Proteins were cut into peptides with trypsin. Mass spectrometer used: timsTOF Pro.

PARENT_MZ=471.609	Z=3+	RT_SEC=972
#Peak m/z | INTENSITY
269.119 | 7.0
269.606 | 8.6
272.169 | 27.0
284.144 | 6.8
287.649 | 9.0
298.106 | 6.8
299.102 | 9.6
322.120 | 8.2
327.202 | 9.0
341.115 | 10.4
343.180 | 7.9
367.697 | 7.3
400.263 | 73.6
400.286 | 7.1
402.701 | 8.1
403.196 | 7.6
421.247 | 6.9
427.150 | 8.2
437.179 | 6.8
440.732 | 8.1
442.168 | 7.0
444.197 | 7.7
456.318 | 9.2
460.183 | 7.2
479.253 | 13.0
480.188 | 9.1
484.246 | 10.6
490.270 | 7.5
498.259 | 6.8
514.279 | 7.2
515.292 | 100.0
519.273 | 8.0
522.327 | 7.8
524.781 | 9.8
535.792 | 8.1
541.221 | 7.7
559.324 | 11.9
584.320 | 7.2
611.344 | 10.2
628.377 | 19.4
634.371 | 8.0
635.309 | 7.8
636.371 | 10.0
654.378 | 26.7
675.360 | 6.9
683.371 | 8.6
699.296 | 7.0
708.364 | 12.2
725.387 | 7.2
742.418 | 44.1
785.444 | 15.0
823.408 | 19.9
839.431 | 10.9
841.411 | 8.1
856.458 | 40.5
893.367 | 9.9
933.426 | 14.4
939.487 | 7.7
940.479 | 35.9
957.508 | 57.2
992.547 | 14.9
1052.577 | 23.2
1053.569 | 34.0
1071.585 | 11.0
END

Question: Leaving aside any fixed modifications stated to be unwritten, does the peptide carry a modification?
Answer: No, none.

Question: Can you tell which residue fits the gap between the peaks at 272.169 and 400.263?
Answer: The step is 128.094; lysine (K) has residue mass 128.095 and matches it.

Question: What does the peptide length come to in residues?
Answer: Residues: 12.

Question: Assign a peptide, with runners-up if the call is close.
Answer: KTLITNNLDKPR (0.99)

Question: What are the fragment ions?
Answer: y(2) at 272.169 | b(6)-H2O++ at 327.202 | y(3) at 400.263 | b(4) at 456.318 | y(8)++ at 479.253 | y(4)-NH3 at 498.259 | y(4) at 515.292 | y(9)++ at 535.792 | y(5)-NH3 at 611.344 | y(5) at 628.377 | b(6)-NH3 at 654.378 | y(6)-NH3 at 725.387 | y(6) at 742.418 | b(7) at 785.444 | y(7)-NH3 at 839.431 | y(7) at 856.458 | y(8)-H2O at 939.487 | y(8)-NH3 at 940.479 | y(8) at 957.508 | y(9)-H2O at 1052.577 | y(9)-NH3 at 1053.569

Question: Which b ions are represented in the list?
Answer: b4 and b7.